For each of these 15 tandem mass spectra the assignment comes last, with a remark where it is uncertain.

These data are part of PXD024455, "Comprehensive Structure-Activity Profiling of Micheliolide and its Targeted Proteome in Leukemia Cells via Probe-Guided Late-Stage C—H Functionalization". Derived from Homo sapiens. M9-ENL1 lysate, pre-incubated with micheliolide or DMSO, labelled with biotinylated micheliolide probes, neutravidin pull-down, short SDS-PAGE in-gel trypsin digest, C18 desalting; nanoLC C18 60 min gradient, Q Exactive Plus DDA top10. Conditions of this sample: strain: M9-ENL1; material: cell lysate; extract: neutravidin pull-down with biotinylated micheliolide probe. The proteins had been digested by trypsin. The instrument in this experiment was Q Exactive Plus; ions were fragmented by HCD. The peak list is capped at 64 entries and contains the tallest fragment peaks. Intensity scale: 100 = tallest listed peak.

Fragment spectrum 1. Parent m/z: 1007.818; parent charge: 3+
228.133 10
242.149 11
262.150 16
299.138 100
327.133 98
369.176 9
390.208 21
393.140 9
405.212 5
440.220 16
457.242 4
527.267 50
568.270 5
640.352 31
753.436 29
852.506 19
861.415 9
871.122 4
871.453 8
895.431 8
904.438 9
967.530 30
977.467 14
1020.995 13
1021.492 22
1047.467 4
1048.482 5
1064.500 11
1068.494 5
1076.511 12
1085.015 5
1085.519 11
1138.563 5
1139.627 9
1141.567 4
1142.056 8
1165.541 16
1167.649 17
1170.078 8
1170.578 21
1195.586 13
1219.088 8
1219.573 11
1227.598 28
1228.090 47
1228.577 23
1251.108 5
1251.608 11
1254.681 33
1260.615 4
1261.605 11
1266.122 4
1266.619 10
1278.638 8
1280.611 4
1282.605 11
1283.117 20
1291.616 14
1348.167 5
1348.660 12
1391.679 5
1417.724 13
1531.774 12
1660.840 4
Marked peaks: 242.15 internal IQ; 262.15 y2; 299.14 a2; 327.13 b2; 390.21 y3; 405.21 internal YIQ; 440.22 b3; 527.27 y4; 568.27 b4; 640.35 y5; 753.44 y6; 852.51 y7; 861.42 y22+++; 895.43 y15-NH3++; 967.53 y8; 977.47 y16++; 1021.00 y17++; 1021.49 y17++ isotope; 1068.49 b9; 1076.51 y18-NH3++; 1085.02 y18++; 1085.52 y18++ isotope; 1141.57 y19++; 1167.65 y10; 1170.08 y20++; 1170.58 y20++ isotope; 1195.59 y21-CH4SO++; 1219.09 y21-NH3++; 1227.60 y21++; 1228.09 y21++ isotope; 1254.68 y11; 1282.61 y22-H2O++; 1283.12 y22-NH3++; 1291.62 y22++; 1348.17 y23++; 1348.66 y23++ isotope; 1417.72 y12; 1531.77 y13
Match: YYIQN(deam)GIQSFM(ox)QNYSSIDVLLHQSR
ID confidence: 0.85
Not ruled out: YYIQNGIQSFM(ox)QN(deam)YSSIDVLLHQSR, probability 0.05
The doubt is over which residue is modified.
Mods: deamidation on N5 and oxidation on M11; Matched intensity: 79%

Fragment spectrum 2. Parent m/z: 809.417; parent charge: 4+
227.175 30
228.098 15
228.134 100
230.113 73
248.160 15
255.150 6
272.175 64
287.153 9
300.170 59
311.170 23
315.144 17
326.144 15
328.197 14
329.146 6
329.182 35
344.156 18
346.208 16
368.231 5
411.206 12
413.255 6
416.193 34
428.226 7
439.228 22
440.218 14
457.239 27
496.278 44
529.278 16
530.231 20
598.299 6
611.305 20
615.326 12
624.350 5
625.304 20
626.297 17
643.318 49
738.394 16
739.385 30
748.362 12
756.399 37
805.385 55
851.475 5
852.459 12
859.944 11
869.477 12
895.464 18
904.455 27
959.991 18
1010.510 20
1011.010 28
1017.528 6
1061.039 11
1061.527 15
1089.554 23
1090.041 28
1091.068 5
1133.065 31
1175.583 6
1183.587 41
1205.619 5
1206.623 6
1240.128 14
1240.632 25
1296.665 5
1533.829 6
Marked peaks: 227.18 internal LL; 228.13 b2; 230.11 internal TQ; 248.16 y2; 272.18 internal WL-CO; 287.15 internal QW-CO; 300.17 internal WL; 311.17 b3-H2O; 315.14 internal QW; 326.14 internal NTQ-H2O; 329.18 b3; 344.16 internal NTQ; 413.26 internal WLL; 416.19 internal TQW; 428.23 internal QWL; 439.23 b4-H2O; 440.22 b4-NH3; 457.24 b4; 496.28 y4; 529.28 internal TQWL; 611.31 y5; 615.33 a5; 625.30 b5-H2O; 626.30 b5-NH3; 643.32 b5; 738.39 b6-H2O; 739.39 b6-NH3; 748.36 y6; 756.40 b6; 805.39 y7; 851.48 b7-H2O; 852.46 b7-NH3; 859.94 y15++; 869.48 b7; 895.46 y16++; 904.46 y8; 959.99 y17++; 1010.51 y18++; 1011.01 y18++ isotope; 1017.53 y9; 1061.04 y19++; 1089.55 y20++; 1133.07 y21++; 1183.59 y22++; 1205.62 y11; 1206.62 b22-H2O++; 1240.13 y23++; 1240.63 y23++ isotope; 1296.67 y24++; 1533.83 y13
Match: INTQWLLTSGTTEANAWK(me)STLVGHDTFTK
ID confidence: 0.85
Not ruled out: other, probability 0.15
Mods: methylation on K18; Matched intensity: 88%; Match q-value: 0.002

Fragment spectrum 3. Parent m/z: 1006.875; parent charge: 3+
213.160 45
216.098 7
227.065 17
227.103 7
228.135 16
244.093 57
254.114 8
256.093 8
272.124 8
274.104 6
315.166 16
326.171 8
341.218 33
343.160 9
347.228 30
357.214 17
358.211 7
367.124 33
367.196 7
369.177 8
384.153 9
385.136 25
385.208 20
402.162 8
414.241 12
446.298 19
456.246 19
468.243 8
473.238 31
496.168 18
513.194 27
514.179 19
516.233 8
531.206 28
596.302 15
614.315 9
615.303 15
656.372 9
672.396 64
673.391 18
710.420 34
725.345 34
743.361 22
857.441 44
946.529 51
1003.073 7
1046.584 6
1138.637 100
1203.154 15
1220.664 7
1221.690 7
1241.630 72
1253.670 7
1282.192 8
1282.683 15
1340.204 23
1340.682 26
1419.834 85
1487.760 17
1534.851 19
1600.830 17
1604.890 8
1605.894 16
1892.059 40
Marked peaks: 213.16 b2; 216.10 internal QN(deam)-CO; 227.10 internal EP; 228.14 internal VQ; 244.09 internal QN(deam); 254.11 internal PSS-H2O; 256.09 internal N(deam)GT-H2O; 272.12 internal PSS; 274.10 internal N(deam)GT; 326.17 internal LDP; 341.22 b3; 343.16 internal VQN(deam); 347.23 y3; 358.21 internal LPF; 385.21 internal PSSL; 402.16 internal QN(deam)GT; 446.30 y4; 456.25 b4; 473.24 internal PFLD; 596.30 b6-H2O; 614.32 b6; 672.40 y6; 710.42 y13++; 725.35 b7-H2O; 743.36 b7; 946.53 y17++; 1003.07 y18++; 1046.58 y19++; 1138.64 y21++; 1203.15 y22++; 1253.67 y23++; 1282.19 y24++; 1282.68 y24++ isotope; 1419.83 y13; 1534.85 y14; 1892.06 y17
Match: LVQN(deam)GTEPSSLPFLDPNARPLVPEVSIK
ID confidence: 0.98
Mods: deamidation on N4; Matched intensity: 62%; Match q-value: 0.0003

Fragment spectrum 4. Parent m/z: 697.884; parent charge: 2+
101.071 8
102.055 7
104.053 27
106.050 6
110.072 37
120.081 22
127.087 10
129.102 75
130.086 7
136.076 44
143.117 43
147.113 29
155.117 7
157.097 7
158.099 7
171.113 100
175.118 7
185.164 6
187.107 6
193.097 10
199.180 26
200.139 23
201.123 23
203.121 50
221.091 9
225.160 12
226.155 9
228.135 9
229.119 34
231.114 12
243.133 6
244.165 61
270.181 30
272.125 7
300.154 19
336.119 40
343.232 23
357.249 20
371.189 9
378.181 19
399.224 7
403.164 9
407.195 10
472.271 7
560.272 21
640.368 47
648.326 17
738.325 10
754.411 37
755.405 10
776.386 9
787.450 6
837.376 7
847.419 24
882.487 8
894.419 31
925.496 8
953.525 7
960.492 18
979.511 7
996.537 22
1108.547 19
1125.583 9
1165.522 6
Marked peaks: 102.06 imm(E); 129.10 y1-H2O; 130.09 y1-NH3; 143.12 a2; 147.11 y1; 171.11 b2; 226.16 y2-H2O; 244.17 y2; 270.18 b3; 300.15 internal AVE; 357.25 y3; 399.22 b4; 472.27 y4; 640.37 y6; 754.41 y7; 755.41 b7; 979.51 y9-NH3; 996.54 y9; 1125.58 y10
Match: VAVEAK(carb)NPADLPK
ID confidence: 0.90
Mods: carbamylation on K6; Matched intensity: 43%; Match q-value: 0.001

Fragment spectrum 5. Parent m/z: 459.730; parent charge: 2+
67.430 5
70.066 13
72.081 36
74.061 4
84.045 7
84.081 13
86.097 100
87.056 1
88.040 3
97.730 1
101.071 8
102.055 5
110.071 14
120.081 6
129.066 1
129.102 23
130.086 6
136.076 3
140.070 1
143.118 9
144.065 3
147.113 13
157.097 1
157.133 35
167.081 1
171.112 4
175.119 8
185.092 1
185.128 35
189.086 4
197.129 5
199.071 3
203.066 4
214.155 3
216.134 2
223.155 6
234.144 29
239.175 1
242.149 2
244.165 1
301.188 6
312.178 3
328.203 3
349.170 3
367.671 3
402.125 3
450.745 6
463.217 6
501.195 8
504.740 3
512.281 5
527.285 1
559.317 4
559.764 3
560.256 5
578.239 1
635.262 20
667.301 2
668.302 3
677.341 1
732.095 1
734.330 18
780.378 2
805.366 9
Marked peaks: 72.08 imm(V); 84.08 imm(K-NH3); 86.10 imm(L/I); 87.06 imm(N); 88.04 imm(D); 129.10 y1-H2O; 130.09 y1-NH3; 143.12 internal AV-CO; 147.11 y1; 157.10 internal VG; 157.13 a2; 171.11 internal AV; 185.13 b2; 203.07 internal N(deam)S; 216.13 y2-H2O; 234.14 y2; 349.17 y3; 367.67 y7++; 402.13 internal GDNN(deam); 463.22 y4; 578.24 y5; 635.26 y6; 667.30 b7-H2O; 734.33 y7; 805.37 y8
Match: LAVGDNN(deam)SK
ID confidence: 0.95
Mods: deamidation on N7; Matched intensity: 70%; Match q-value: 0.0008

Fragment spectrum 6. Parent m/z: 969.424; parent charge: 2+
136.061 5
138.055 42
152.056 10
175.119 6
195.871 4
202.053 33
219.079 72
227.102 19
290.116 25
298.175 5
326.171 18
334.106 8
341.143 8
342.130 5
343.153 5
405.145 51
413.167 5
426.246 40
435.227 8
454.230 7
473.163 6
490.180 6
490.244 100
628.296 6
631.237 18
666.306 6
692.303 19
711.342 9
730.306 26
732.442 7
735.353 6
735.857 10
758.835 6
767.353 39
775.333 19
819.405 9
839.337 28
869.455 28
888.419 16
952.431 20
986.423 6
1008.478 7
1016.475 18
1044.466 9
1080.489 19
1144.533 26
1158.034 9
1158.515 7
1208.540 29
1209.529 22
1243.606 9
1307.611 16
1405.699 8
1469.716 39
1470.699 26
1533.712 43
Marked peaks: 175.12 y1; 219.08 b2; 290.12 b3; 326.17 internal PEV; 334.11 internal M(ox)AD; 341.14 b4-CH4SO; 342.13 internal DPE; 405.15 b4; 413.17 internal ADPE; 454.23 internal PEVQ; 631.24 b6; 666.31 b7-CH4SO; 730.31 b7; 758.84 y13-NH3++; 767.35 y13++; 839.34 y7; 952.43 y8; 986.42 b9; 1080.49 y9; 1208.54 y10; 1307.61 y11; 1533.71 y13
Match: AM(ox)ADPEVQQIM(diox)SDPAMR
ID confidence: 0.60
Not ruled out: AM(ox)ADPEVQQIMSDPAM(diox)R, probability 0.25
The doubt is over which residue is modified.

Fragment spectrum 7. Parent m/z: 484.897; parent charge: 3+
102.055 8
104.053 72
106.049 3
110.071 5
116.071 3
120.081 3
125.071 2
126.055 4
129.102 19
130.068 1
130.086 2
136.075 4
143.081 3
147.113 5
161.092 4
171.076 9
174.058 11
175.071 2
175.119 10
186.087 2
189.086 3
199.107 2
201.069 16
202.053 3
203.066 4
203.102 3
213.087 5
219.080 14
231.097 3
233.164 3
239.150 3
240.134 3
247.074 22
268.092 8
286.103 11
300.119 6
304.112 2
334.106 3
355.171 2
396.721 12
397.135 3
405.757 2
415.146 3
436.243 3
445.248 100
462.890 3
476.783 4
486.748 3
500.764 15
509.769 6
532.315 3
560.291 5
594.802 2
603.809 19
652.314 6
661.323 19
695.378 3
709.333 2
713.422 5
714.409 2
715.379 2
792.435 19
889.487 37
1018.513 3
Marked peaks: 102.06 imm(E); 104.05 imm(M); 136.08 imm(Y); 161.09 internal ST-CO; 171.08 internal ST-H2O; 175.07 internal DS-CO; 175.12 y1; 189.09 internal ST; 203.07 internal DS; 203.10 internal TE-CO; 213.09 internal TE-H2O; 219.08 a2; 231.10 internal TE; 247.07 b2; 286.10 internal DST-H2O; 304.11 internal DST; 334.11 b3; 396.72 y6++; 436.24 y7-H2O++; 445.25 y7++; 500.76 y8-H2O++; 509.77 y8++; 532.32 y4; 560.29 y9++; 594.80 y10-H2O++; 603.81 y10++; 652.31 y11-H2O++; 661.32 y11++; 695.38 y5; 715.38 internal PPYSQK(me); 792.44 y6; 889.49 y7
Match: MDSTEPPYSQK(me)R
ID confidence: 0.85
Not ruled out: other, probability 0.15
Mods: methylation on K11; Matched intensity: 75%; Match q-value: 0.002

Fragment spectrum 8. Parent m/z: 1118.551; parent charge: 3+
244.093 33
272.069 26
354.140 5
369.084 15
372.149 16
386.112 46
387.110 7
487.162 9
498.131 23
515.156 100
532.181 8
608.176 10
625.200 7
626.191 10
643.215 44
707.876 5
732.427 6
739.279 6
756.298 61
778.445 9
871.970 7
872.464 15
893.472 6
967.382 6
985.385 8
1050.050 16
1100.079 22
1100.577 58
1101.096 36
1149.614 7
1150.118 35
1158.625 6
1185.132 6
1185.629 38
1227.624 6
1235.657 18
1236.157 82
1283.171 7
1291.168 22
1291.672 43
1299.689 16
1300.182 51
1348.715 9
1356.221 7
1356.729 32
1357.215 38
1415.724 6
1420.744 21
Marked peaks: 244.09 internal NE; 272.07 b2; 354.14 internal NEQ-H2O; 369.08 b3-NH3; 372.15 internal NEQ; 386.11 b3; 487.16 a4; 498.13 b4-NH3; 515.16 b4; 625.20 b5-H2O; 626.19 b5-NH3; 643.22 b5; 707.88 y11++; 739.28 b6-NH3; 756.30 b6; 778.45 y6; 871.97 y14++; 893.47 y7; 1100.08 y18++; 1100.58 y18++ isotope; 1149.61 y19++; 1158.63 y9; 1185.13 y20++; 1235.66 y21++; 1291.17 y22-NH3++; 1291.67 y22-NH3++ isotope; 1299.69 y22++; 1356.22 y23++
Match: C(cam)Q(-nh3)NEQLQTAVTQQVSQIQQHKDQYNLLK
ID confidence: 0.45
Not ruled out: C(cam)QN(-nh3)EQLQTAVTQQVSQIQQHKDQYNLLK, probability 0.25; other, probability 0.30
The doubt is over which residue is modified.

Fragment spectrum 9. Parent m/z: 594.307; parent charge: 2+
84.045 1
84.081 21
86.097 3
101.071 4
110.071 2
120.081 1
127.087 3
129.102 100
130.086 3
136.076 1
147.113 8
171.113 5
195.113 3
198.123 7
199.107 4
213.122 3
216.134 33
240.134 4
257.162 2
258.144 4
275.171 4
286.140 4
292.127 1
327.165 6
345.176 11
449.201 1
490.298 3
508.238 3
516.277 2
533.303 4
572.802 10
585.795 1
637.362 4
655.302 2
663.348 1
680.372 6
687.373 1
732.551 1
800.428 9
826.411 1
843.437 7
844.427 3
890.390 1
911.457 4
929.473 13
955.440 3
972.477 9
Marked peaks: 84.05 imm(E-H2O); 84.08 imm(K-NH3); 101.07 imm(Q); 120.08 imm(F); 129.10 y1-H2O; 130.09 y1-NH3; 136.08 imm(Y); 147.11 y1; 198.12 b2-H2O; 199.11 b2-NH3; 216.13 b2; 257.16 y2-H2O; 258.14 y2-NH3; 275.17 y2; 327.17 b3-H2O; 345.18 b3; 508.24 b4; 516.28 y4-NH3; 533.30 y4; 585.80 precursor-NH3++; 655.30 b5; 663.35 y5-NH3; 680.37 y5; 826.41 y6-NH3; 843.44 y6; 972.48 y7
Match: SKEYFSK(carb)QK
ID confidence: 0.90
Mods: carbamylation on K7; Matched intensity: 75%; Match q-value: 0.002

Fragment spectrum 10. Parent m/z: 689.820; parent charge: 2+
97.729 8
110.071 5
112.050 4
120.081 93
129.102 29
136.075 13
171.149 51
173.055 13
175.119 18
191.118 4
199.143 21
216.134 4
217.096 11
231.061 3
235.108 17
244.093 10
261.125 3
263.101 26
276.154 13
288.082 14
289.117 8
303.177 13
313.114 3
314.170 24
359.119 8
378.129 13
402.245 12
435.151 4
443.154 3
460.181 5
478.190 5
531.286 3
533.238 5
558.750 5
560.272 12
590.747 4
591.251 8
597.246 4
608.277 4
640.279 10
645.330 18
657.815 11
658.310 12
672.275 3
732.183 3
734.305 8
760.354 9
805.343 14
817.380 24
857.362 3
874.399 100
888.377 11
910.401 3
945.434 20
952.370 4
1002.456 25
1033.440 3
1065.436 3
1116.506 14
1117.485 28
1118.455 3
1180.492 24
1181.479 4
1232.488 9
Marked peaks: 110.07 imm(H); 171.15 a2; 199.14 b2; 276.15 y2; 314.17 b3; 533.24 y9++; 558.75 y10-CH4SO++; 590.75 y10++; 597.25 y5; 640.28 y11++; 645.33 b6; 657.82 precursor-CH4SO++; 734.31 y6; 805.34 y7; 945.43 b8; 952.37 y8; 1180.49 y10
Match: VVDLM(ox)AHM(diox)ASKE
ID confidence: 0.90
Mods: oxidation on M5 and dioxidation on M8; Matched intensity: 27%; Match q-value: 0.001

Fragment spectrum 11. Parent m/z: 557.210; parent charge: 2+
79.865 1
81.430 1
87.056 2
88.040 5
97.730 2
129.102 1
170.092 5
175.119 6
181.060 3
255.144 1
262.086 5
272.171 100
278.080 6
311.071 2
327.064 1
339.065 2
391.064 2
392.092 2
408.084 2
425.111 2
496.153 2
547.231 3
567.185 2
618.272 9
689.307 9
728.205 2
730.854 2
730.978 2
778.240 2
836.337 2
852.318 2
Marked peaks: 87.06 a1; 88.04 imm(D); 175.12 y1; 255.14 y2-NH3; 272.17 y2; 278.08 b2; 311.07 internal M(diox)M(ox); 408.08 b3-NH3; 425.11 b3; 496.15 b4; 547.23 y4; 567.19 b5; 618.27 y5; 689.31 y6; 836.34 y7
Match: NM(diox)M(ox)AAC(cam)DPR
ID confidence: 0.85
Not ruled out: other, probability 0.15
Mods: dioxidation on M2, oxidation on M3 and carbamidomethylation on C6; Matched intensity: 81%; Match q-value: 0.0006

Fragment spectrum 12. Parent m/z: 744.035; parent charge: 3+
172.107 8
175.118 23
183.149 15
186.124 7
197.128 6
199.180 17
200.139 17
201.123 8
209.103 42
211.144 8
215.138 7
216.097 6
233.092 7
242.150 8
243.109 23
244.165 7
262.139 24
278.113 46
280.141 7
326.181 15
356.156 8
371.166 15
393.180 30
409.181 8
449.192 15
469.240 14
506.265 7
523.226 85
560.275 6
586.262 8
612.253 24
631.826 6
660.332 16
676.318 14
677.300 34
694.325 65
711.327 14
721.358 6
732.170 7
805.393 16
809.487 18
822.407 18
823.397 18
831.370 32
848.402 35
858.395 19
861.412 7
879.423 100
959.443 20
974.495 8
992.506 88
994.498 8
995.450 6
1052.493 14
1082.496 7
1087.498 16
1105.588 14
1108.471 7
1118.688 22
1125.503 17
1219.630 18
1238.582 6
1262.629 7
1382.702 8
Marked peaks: 197.13 internal TI-H2O; 209.10 b2; 215.14 internal TI; 216.10 internal TN; 262.14 y2; 278.11 internal YN; 280.14 b3; 326.18 internal PGK(carb); 393.18 y3; 409.18 b4; 506.27 y4; 523.23 b5; 677.30 b7; 721.36 y6; 822.41 y7; 831.37 b8-NH3; 848.40 b8; 861.41 y8-H2O; 879.42 y8; 974.50 y9-H2O; 992.51 y9; 1105.59 y10; 1108.47 b10-NH3; 1125.50 b10; 1219.63 y11; 1238.58 b11; 1382.70 y12
Match: HAAENPGK(carb)YNILGTNTIMDK
ID confidence: 0.90
Mods: carbamylation on K8; Matched intensity: 56%; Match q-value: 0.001

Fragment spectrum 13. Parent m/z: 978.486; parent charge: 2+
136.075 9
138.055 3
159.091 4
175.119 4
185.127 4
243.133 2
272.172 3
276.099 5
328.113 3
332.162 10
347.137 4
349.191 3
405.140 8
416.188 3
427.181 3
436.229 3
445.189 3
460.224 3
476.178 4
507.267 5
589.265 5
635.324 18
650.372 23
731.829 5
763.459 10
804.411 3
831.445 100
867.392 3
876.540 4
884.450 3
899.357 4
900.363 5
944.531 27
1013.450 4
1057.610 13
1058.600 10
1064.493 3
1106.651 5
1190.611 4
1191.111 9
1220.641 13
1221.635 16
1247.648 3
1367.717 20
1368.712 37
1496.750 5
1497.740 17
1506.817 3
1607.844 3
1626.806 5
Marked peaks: 175.12 y1; 185.13 b2; 276.10 internal M(ox)Q; 332.16 b3; 347.14 internal AM(ox)Q; 405.14 internal M(ox)QE; 436.23 y3; 460.22 b4; 476.18 internal AM(ox)QE; 507.27 y4; 589.27 b5; 635.32 y6; 831.45 y8; 899.36 b7; 900.36 b7 isotope; 944.53 y9; 1057.61 y10; 1220.64 y11; 1221.64 y11 isotope; 1367.72 y12; 1496.75 y13
Match: LAM(ox)QEFM(diox)ILPVGAANFR
ID confidence: 0.90
Mods: oxidation on M3 and dioxidation on M7; Matched intensity: 59%; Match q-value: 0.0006

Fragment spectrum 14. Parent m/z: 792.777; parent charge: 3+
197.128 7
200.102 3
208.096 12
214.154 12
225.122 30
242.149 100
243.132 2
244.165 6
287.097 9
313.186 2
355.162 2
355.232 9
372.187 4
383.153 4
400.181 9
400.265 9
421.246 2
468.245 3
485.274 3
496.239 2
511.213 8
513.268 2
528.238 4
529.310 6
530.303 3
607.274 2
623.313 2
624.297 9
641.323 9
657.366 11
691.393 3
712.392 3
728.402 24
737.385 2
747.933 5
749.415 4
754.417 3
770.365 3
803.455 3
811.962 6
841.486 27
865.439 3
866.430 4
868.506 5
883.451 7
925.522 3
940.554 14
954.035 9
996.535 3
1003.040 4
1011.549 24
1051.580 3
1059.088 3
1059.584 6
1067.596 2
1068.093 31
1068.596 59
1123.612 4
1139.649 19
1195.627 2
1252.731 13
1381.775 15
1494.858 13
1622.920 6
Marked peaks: 200.10 internal AQ; 214.15 a2; 225.12 b2-NH3; 242.15 b2; 243.13 internal LE; 244.17 y2; 287.10 internal N(deam)GN; 313.19 internal LAQ; 355.23 b3; 400.18 internal LN(deam)GN; 400.27 y3; 421.25 y7++; 529.31 y4; 623.31 b6-H2O; 624.30 b6-NH3; 641.32 b6; 657.37 y5; 691.39 y12++; 712.39 y19+++; 728.40 y6; 737.39 b7-NH3; 747.93 y13++; 803.46 y14-NH3++; 811.96 y14++; 841.49 y7; 865.44 b8-NH3; 868.51 y15++; 925.52 y16++; 940.55 y8; 954.04 y17++; 1003.04 y18-NH3++; 1011.55 y18++; 1051.58 y9-NH3; 1059.09 y19-H2O++; 1059.58 y19-NH3++; 1068.09 y19++; 1068.60 y19++ isotope; 1123.61 y20-NH3++; 1139.65 y10; 1252.73 y11; 1381.78 y12; 1494.86 y13; 1622.92 y14
Match: LQLN(deam)GNLQLELAQVLAQERPK
ID confidence: 0.99
Mods: deamidation on N4; Matched intensity: 86%; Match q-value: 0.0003

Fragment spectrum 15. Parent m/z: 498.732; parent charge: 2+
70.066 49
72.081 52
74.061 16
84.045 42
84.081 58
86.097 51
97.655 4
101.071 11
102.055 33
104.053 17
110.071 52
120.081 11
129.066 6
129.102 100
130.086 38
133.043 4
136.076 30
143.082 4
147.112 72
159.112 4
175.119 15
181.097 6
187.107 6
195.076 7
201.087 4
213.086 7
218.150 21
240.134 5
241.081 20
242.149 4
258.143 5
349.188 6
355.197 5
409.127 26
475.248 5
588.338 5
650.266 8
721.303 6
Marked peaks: 84.05 imm(E-H2O); 84.08 imm(K-NH3); 86.10 imm(L/I); 101.07 imm(Q); 102.06 imm(E); 110.07 imm(H); 129.10 y1-H2O; 130.09 y1-NH3; 147.11 y1; 258.14 y2-H2O; 409.13 b3; 475.25 y4; 588.34 y5; 650.27 b5; 721.30 b6
Match: C(pyrocam)QHLQAEK
ID confidence: 0.70
Not ruled out: other, probability 0.30